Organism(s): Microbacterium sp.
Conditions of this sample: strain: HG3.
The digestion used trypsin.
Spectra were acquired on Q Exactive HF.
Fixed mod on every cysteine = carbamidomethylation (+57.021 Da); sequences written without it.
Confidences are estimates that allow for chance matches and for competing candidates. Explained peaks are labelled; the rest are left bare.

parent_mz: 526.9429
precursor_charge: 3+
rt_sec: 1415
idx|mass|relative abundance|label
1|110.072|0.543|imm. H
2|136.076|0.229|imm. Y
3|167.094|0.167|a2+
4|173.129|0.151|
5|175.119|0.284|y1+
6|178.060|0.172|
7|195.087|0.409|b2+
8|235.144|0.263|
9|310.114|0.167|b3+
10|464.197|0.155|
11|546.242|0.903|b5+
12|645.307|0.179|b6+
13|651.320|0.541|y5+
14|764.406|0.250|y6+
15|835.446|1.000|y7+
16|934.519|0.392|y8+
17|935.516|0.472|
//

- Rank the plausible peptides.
  GHDVHVVALNQAYR (0.99)

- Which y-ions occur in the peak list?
  y1, y5, y6, y7 and y8.

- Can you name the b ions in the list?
  b2, b3, b5 and b6.